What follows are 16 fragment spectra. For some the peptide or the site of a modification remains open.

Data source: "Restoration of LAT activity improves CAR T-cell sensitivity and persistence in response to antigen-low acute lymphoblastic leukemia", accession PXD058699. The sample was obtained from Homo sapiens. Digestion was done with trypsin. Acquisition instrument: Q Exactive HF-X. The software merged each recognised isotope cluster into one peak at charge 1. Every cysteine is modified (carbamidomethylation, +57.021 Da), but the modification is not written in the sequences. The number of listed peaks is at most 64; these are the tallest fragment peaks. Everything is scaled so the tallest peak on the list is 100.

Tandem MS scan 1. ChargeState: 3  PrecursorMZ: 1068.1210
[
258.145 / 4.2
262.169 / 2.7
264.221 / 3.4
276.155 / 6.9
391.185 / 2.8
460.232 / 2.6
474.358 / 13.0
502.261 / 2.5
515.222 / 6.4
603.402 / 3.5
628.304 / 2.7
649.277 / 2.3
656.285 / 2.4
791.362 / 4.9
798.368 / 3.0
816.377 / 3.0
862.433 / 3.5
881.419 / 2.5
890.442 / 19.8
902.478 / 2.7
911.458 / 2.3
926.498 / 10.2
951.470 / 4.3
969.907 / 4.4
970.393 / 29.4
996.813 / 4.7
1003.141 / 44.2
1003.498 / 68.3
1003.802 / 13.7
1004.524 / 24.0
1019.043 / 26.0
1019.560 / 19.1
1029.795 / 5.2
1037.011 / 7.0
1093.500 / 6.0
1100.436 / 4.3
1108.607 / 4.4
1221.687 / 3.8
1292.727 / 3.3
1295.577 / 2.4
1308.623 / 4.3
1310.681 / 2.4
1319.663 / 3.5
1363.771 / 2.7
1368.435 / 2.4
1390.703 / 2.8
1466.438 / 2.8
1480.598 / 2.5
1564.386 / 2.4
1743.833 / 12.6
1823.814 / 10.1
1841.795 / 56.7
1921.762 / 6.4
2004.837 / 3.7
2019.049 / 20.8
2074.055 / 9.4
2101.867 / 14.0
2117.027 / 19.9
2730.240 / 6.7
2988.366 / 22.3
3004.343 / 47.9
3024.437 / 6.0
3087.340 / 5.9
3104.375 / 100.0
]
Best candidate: RENDLYVLPPLQEEEKHS(+79.97)S(+79.97)EEEDEK
Confidence: 90%
Protein's organism: Homo sapiens
Observed mass: 3201.341 Da
Ion assignments: {"y2": 276.16, "y3": 391.19, "y5": 649.28, "y17^2": 1100.44, "b4": 515.22, "b5": 628.30, "b6": 791.36, "b7": 890.44, "b8^2": 502.26, "y2-H2O": 258.15, "y16-H3PO4": 2004.84, "y17-H3PO4": 2101.87, "y21-H3PO4^2": 1295.58, "b17-NH3": 2074.06, "b17-H2O^2": 1037.01}

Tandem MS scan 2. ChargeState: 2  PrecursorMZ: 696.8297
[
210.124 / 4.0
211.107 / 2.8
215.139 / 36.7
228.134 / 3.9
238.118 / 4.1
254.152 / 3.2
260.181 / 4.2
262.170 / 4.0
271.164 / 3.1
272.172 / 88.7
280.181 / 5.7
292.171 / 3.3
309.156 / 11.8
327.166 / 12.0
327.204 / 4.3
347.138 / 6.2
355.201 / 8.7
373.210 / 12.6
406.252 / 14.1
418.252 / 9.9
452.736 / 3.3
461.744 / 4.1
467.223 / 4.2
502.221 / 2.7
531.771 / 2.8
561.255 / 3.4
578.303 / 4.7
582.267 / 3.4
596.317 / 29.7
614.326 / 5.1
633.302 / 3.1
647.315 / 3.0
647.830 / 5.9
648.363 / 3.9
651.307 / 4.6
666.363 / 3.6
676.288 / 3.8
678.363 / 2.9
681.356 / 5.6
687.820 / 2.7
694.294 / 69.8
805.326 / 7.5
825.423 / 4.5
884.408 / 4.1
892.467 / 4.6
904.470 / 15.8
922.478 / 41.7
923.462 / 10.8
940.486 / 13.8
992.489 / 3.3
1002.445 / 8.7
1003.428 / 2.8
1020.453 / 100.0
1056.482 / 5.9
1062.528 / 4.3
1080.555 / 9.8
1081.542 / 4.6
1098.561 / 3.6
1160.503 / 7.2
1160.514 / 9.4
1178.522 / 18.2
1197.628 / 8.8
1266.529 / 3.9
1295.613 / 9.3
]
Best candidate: TLGTPTQPGST(+79.97)PR
Confidence: 90%
Close rivals: TLGTPTQPGS(+79.97)TPR (10%)
Protein's organism: Homo sapiens
Observed mass: 1391.645 Da
Ion assignments (first sequence): {"y2": 272.17, "y6": 694.29, "y9": 1020.45, "y10^2": 561.26, "y11": 1178.52, "b2": 215.14, "b4": 373.21, "y6-H3PO4": 596.32, "y6-H2O": 676.29, "y7-NH3": 805.33, "y8-H3PO4": 825.42, "y9-H2O": 1002.45, "y9-NH3": 1003.43, "y9-H3PO4^2": 461.74, "y9-NH3^2": 502.22, "y11-H3PO4": 1080.56, "y11-H2O": 1160.51, "b3-H2O": 254.15, "b4-H2O": 355.20, "b7-H2O": 681.36, "parent-H2O^2": 687.82, "PTQ-H2O internal": 309.16, "PTQ internal": 327.17}

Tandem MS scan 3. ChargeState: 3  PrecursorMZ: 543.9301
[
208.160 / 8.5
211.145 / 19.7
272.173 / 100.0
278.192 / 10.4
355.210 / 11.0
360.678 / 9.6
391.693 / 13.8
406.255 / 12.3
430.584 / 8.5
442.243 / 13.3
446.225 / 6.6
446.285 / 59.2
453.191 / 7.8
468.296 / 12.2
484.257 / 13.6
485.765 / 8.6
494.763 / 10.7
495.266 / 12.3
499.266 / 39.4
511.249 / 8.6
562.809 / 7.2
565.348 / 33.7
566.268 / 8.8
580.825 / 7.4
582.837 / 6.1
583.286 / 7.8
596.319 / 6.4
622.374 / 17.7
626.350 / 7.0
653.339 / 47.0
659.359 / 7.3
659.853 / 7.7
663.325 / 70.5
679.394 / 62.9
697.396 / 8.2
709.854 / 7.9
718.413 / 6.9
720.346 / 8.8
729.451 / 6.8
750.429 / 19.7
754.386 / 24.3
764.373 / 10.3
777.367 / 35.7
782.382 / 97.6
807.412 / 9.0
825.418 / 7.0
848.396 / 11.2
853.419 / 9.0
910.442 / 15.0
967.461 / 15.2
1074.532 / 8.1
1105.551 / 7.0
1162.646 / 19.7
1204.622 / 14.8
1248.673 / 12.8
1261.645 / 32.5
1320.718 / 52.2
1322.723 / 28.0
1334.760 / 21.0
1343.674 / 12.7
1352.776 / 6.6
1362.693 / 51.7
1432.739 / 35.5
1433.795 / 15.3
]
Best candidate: VRGEGPGEAGGPLT(+79.97)PR
Confidence: 99%
Protein's organism: Homo sapiens
Observed mass: 1628.768 Da
Ion assignments: {"y2": 272.17, "y3": 453.19, "y4": 566.27, "y5": 663.33, "y6": 720.35, "y6^2": 360.68, "y7": 777.37, "y8": 848.40, "b4": 442.24, "b5": 499.27, "b6": 596.32, "b7": 653.34, "b8": 782.38, "b8^2": 391.69, "b9": 853.42, "b10": 910.44, "b11": 967.46, "y3-H3PO4": 355.21, "y4-H3PO4": 468.30, "y5-H3PO4": 565.35, "y6-H3PO4": 622.37, "y7-H3PO4": 679.39, "y8-H3PO4": 750.43, "y15-H3PO4": 1432.74, "b8-H2O": 764.37, "a8": 754.39, "a9": 825.42, "PL internal": 211.15}

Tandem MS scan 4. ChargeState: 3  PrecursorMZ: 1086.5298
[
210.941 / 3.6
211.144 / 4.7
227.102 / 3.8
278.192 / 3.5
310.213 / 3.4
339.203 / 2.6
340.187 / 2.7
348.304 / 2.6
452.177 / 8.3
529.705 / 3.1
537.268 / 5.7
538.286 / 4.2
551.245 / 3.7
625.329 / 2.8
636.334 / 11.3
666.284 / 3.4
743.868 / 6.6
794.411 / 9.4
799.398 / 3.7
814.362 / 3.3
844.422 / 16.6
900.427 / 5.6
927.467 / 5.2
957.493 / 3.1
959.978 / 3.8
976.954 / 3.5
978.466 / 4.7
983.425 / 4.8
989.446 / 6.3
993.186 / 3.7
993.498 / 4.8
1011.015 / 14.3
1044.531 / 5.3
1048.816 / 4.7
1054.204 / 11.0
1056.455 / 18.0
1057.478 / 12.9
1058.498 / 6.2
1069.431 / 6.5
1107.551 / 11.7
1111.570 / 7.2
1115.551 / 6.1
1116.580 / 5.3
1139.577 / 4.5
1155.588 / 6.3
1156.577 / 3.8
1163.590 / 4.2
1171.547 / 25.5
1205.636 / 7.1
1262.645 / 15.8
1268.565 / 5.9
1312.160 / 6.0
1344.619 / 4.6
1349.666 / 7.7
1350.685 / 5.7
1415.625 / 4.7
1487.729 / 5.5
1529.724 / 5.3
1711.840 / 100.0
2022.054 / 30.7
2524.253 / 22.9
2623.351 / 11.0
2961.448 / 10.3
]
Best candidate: IS(+79.97)PEQVDTSSLPLVPQHSFASLPLNESER
Confidence: 90%
Protein's organism: Homo sapiens
Observed mass: 3256.568 Da
Ion assignments: {"y7": 844.42, "y8": 957.49, "y9": 1044.53, "y10": 1115.55, "y11": 1262.65, "y12": 1349.67, "y13^2": 743.87, "y15": 1711.84, "y18^2": 1011.02, "y23": 2524.25, "y24": 2623.35, "y24^2": 1312.16, "y14-NH3^2": 799.40, "b5-H3PO4": 537.27, "b6-H3PO4": 636.33, "b11-H3PO4": 1139.58, "b14-NH3": 1529.72, "LP internal": 211.14, "PE internal": 227.10, "PLV internal": 310.21}

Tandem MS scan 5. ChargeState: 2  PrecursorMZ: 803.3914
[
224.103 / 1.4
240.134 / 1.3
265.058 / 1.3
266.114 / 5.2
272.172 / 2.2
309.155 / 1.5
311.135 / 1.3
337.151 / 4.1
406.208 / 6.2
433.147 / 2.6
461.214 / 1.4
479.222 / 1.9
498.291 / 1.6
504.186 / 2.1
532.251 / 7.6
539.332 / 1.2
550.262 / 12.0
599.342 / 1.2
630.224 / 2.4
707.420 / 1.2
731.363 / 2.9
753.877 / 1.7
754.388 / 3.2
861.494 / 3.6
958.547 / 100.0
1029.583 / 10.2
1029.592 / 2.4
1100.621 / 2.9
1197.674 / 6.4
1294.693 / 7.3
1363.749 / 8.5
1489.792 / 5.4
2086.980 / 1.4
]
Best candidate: GSPS(+79.97)PAAPGPPAGPLPR
Confidence: 90%
Close rivals: GS(+79.97)PSPAAPGPPAGPLPR (5%)
Protein's organism: Homo sapiens
Observed mass: 1604.768 Da
Ion assignments (first sequence): {"y2": 272.17, "y5": 539.33, "y7": 707.42, "y9": 861.49, "y10": 958.55, "y11": 1029.58, "y12": 1100.62, "y13": 1197.67, "y13^2": 599.34, "y15^2": 731.36, "y15-H3PO4": 1363.75, "b3-H2O": 224.10, "b4-H3PO4": 311.14, "b6-H3PO4": 479.22, "b7-H3PO4": 550.26, "b7-H2O": 630.22, "PAA internal": 240.13, "PS(+79.97) internal": 265.06, "PS(+79.97)PA internal": 433.15, "PS(+79.97)PAA internal": 504.19}

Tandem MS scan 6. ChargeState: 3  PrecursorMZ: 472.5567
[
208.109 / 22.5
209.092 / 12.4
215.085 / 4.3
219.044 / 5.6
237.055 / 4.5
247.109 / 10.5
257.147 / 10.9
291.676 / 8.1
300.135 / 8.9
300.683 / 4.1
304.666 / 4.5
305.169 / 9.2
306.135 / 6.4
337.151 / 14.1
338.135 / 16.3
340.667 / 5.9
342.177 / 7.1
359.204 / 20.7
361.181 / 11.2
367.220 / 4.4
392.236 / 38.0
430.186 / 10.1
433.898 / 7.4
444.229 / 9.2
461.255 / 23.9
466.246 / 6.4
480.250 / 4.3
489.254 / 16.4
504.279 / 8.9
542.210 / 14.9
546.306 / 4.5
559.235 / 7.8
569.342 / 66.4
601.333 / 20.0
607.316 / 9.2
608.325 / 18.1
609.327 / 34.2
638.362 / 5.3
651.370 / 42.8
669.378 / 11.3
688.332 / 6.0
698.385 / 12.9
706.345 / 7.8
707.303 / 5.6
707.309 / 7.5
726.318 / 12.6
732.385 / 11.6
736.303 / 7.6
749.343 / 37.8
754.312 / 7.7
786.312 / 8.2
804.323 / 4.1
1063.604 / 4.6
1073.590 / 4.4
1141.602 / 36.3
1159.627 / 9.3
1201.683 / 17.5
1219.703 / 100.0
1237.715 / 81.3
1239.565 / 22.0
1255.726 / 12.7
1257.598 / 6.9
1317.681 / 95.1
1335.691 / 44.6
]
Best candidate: RS(+79.97)LSRS(+79.97)PLPSR
Confidence: 50%
Close rivals: RSLS(+79.97)RS(+79.97)PLPSR (40%)
Protein's organism: Homo sapiens
Observed mass: 1414.648 Da
Ion assignments (first sequence): {"y3": 359.20, "y5": 569.34, "b5^2": 340.67, "y3-NH3": 342.18, "y6-H3PO4": 638.36, "b5-H3PO4^2": 291.68, "b6-H3PO4": 749.34, "b8-H3PO4^2": 480.25}

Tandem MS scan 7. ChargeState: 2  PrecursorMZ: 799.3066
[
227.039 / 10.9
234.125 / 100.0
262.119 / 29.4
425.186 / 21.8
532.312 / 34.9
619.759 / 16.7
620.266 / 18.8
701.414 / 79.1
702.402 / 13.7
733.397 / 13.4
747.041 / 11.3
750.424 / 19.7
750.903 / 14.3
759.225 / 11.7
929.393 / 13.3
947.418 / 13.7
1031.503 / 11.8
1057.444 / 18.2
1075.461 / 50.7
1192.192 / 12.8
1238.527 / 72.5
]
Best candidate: NFYES(+79.97)DDDQKEK
Confidence: 90%
Protein's organism: Homo sapiens
Observed mass: 1596.599 Da
Ion assignments: {"y4": 532.31, "b2": 262.12, "b3": 425.19, "y9-H3PO4": 1075.46, "y10-H3PO4": 1238.53, "y10-H3PO4^2": 619.76, "a2": 234.13, "y10-H3PO4^2 isotope": 620.27}

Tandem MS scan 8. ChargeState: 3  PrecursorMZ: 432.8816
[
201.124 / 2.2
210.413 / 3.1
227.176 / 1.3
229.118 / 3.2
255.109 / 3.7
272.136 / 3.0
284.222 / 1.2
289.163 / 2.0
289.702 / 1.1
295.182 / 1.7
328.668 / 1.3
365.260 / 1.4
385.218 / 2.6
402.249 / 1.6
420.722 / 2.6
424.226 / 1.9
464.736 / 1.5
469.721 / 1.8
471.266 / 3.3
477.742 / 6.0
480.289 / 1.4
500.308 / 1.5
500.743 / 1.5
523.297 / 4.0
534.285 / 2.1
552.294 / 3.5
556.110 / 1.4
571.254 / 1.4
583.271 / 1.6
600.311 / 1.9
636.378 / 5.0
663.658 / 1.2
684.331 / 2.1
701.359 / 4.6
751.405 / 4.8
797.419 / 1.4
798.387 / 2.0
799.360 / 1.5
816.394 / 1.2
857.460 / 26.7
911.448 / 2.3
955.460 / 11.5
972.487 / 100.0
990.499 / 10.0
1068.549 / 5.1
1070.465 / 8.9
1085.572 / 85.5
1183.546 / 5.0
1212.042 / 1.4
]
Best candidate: LIDRTES(+79.97)LNR
Confidence: 60%
Close rivals: LIDRT(+79.97)ESLNR (40%)
Protein's organism: Homo sapiens
Observed mass: 1295.623 Da
Ion assignments (first sequence): {"y2": 289.16, "y3": 402.25, "y8": 1070.47, "y9": 1183.55, "b2": 227.18, "y2-NH3": 272.14, "y3-NH3": 385.22, "y4-H3PO4": 471.27, "y5-H3PO4": 600.31, "y6-H3PO4": 701.36, "y7-H3PO4": 857.46, "y8-H3PO4": 972.49, "y9-H3PO4": 1085.57, "y9-H2O^2": 583.27, "b7-H3PO4": 797.42, "ID-CO internal": 201.12, "ID internal": 229.12}

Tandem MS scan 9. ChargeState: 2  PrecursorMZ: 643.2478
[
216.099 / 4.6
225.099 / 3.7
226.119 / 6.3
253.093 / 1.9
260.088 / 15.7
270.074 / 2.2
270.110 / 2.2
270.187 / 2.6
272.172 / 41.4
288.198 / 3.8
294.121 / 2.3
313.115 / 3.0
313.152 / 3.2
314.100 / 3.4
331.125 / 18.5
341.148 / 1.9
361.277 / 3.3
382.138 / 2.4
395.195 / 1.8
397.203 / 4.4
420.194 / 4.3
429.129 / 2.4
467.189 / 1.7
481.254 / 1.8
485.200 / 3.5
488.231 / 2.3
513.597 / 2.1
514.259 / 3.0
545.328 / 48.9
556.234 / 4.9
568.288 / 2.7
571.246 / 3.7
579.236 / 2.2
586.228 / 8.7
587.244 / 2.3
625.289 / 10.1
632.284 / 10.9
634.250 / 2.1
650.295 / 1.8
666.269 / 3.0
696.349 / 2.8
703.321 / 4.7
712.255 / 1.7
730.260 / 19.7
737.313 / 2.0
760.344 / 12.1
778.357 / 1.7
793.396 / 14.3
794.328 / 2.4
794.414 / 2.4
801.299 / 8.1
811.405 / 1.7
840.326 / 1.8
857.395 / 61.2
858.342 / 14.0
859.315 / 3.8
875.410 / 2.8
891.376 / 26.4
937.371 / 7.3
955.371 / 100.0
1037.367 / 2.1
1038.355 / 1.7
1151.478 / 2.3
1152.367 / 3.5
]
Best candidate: ASGDPGASGM(+15.99)S(+79.97)PR
Confidence: 98%
Protein's organism: Homo sapiens
Observed mass: 1284.481 Da
Ion assignments: {"y2": 272.17, "y6": 730.26, "y7": 801.30, "y9": 955.37, "b3": 216.10, "b4": 331.13, "b6": 485.20, "b7": 556.23, "y4-H3PO4": 488.23, "y6-H3PO4": 632.28, "y6-H2O": 712.26, "y7-H3PO4": 703.32, "y8-H3PO4": 760.34, "y9-H3PO4": 857.40, "y9-CH4SO": 891.38, "b4-H2O": 313.12, "b6-H2O": 467.19, "PGA internal": 226.12, "SGD internal": 260.09, "GDP internal": 270.11, "PGAS internal": 313.15, "DPGA internal": 341.15}

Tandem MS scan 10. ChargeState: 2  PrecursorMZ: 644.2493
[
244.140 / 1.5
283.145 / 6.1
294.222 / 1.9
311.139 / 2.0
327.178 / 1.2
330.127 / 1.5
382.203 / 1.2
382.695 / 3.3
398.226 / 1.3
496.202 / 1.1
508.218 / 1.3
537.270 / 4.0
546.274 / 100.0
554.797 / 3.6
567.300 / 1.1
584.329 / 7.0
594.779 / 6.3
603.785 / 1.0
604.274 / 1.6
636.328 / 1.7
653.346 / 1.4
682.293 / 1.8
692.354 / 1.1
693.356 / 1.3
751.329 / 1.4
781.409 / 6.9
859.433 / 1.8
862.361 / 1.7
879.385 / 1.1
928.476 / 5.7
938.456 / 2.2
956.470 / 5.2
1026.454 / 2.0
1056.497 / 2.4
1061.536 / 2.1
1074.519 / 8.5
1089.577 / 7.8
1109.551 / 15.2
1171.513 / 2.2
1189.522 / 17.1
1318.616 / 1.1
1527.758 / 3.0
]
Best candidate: YFQS(+79.97)PSRS(+79.97)R
Confidence: 80%
Close rivals: YFQS(+79.97)PS(+79.97)RSR (10%)
Protein's organism: Homo sapiens
Observed mass: 1286.484 Da
Ion assignments (first sequence): {"y5": 682.29, "b2": 311.14, "y2-H3PO4": 244.14, "y5-H3PO4": 584.33, "y6-H3PO4": 751.33, "y7-H3PO4": 879.39, "y8-H3PO4": 1026.45, "b4-H3PO4": 508.22, "a2": 283.15}

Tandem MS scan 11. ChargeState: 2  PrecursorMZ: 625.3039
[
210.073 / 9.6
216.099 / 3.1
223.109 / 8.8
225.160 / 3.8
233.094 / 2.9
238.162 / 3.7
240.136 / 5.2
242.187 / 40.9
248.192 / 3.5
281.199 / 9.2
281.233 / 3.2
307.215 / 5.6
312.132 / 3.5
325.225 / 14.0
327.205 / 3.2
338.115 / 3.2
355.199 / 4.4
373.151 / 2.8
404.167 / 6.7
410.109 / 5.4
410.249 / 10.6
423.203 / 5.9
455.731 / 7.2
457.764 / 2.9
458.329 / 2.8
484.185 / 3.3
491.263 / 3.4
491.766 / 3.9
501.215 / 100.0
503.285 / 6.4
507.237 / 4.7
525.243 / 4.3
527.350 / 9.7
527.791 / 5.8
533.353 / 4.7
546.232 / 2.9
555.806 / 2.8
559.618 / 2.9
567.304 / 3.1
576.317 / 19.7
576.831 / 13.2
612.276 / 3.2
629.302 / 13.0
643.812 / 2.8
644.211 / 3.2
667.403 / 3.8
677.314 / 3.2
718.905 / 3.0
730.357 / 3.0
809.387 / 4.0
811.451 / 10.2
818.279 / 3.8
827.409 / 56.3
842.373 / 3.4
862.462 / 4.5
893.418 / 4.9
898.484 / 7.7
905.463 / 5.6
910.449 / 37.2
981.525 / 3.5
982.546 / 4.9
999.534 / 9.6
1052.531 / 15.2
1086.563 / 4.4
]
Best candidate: LKT(+79.97)PTKPPCQ
Confidence: 99%
Protein's organism: Homo sapiens
Observed mass: 1248.593 Da
Ion assignments: {"y4": 501.22, "y6": 730.36, "y7": 827.41, "b2": 242.19, "b3": 423.20, "y4-NH3": 484.19, "y8-H3PO4": 910.45, "y8-H3PO4^2": 455.73, "b2-NH3": 225.16, "b3-H3PO4": 325.23, "b9-H3PO4^2": 503.29, "parent-H3PO4^2": 576.32, "PTK internal": 327.21}

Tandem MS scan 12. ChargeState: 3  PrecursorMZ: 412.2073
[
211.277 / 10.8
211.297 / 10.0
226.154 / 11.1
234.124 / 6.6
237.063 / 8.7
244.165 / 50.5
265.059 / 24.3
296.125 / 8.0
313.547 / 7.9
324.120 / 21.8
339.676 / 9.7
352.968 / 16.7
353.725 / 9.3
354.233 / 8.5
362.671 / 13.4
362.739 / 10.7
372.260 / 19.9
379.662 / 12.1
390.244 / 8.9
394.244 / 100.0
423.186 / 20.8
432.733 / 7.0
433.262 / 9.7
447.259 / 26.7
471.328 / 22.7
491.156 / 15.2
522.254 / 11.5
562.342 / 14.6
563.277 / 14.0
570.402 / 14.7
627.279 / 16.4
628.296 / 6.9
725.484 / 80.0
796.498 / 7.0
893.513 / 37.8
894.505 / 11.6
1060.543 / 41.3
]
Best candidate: SSPS(+79.97)PEVVKPK
Confidence: 90%
Close rivals: SS(+79.97)PSPEVVKPK (10%)
Protein's organism: Homo sapiens
Observed mass: 1233.600 Da
Ion assignments (first sequence): {"y2": 244.17, "y3": 372.26, "y4": 471.33, "y5": 570.40, "y7": 796.50, "y9": 1060.54, "y2-H2O": 226.15, "y8-H3PO4^2": 433.26, "PS(+79.97)PE internal": 491.16}

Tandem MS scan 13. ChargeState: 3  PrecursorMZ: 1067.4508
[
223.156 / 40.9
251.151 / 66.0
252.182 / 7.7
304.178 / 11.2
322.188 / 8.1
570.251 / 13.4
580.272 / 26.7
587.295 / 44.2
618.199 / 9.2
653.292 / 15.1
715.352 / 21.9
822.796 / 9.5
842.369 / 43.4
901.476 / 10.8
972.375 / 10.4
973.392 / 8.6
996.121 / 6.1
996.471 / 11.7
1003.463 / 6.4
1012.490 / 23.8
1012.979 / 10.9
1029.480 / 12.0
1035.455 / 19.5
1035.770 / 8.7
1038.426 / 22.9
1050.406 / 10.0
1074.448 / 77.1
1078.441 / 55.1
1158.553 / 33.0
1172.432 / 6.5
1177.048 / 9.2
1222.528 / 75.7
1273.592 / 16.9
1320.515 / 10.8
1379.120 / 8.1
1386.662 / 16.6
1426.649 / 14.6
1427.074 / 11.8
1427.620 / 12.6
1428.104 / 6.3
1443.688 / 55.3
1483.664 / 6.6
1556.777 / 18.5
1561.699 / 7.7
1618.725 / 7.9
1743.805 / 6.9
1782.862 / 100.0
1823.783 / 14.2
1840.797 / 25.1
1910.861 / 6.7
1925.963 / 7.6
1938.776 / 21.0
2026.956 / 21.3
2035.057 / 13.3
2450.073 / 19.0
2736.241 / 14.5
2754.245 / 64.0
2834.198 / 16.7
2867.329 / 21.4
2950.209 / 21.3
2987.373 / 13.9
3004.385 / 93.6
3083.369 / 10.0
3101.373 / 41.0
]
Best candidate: HLASEDTRCS(+79.97)T(+79.97)PELGLDEQSVQPWER
Confidence: 55%
Close rivals: HLASEDT(+79.97)RCST(+79.97)PELGLDEQSVQPWER (30%)
Protein's organism: Homo sapiens
Observed mass: 3199.331 Da
Ion assignments (first sequence): {"y4": 587.30, "y5": 715.35, "y9": 1158.55, "y10": 1273.59, "y11": 1386.66, "y12": 1443.69, "y13": 1556.78, "y15": 1782.86, "y24": 2950.21, "b2": 251.15, "b3": 322.19, "b6": 653.29, "b13^2": 822.80, "y8-NH3": 1012.49, "y12-NH3": 1426.65, "y20-H3PO4": 2450.07, "b3-H2O": 304.18, "b10-H3PO4^2": 570.25, "b11-H3PO4": 1320.52, "a2": 223.16}

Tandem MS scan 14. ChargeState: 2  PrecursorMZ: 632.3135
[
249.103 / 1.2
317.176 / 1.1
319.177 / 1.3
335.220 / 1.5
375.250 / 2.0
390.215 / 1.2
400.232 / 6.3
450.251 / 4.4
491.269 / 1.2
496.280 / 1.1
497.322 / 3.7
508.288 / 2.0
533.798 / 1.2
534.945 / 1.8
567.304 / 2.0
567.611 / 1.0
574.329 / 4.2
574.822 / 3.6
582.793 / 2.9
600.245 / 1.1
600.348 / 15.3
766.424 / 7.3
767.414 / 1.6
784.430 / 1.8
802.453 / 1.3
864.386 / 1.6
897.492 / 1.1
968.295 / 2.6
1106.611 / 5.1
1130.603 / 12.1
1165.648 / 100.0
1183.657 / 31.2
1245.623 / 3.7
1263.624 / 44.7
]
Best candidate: SVGRPS(+79.97)PLASGR
Confidence: 85%
Protein's organism: Homo sapiens
Observed mass: 1262.612 Da
Ion assignments: {"y3": 319.18, "y4": 390.22, "y6": 600.35, "y8": 864.39, "b4": 400.23, "y8-H3PO4": 766.42, "b11-H3PO4^2": 496.28, "parent": 1263.62}

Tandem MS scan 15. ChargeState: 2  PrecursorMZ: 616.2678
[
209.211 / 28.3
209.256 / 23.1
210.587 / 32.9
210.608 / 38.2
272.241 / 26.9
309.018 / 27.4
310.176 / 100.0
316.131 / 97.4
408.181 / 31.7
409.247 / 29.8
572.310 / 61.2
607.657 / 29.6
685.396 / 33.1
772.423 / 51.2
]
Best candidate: ES(+79.97)YSIYVYK
Confidence: 95%
Observed mass: 1230.521 Da
Ion assignments: {"y2": 310.18, "y3": 409.25, "y4": 572.31, "y5": 685.40, "y6": 772.42}

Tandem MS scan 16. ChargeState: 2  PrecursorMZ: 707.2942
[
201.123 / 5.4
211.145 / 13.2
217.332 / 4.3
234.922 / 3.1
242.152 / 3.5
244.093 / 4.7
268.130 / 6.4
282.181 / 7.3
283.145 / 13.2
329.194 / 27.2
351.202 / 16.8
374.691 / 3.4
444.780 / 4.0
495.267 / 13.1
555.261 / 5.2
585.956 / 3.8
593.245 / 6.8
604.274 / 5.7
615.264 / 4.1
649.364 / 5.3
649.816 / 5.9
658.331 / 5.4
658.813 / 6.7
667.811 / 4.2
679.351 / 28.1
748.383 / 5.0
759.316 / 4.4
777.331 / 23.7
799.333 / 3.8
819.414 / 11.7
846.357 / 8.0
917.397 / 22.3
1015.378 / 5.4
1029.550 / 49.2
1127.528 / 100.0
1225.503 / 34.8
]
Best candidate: STPLAS(+79.97)PSPS(+79.97)PGR
Confidence: 99%
Protein's organism: Homo sapiens
Observed mass: 1412.574 Da
Ion assignments: {"y3": 329.19, "y5": 593.25, "y7": 777.33, "y11": 1225.50, "y5-H3PO4": 495.27, "y7-H3PO4": 679.35, "y7-H2O": 759.32, "y8-H3PO4": 846.36, "y9-H3PO4": 917.40, "y11-H3PO4": 1127.53, "b3-H2O": 268.13, "PL internal": 211.15, "PLA internal": 282.18}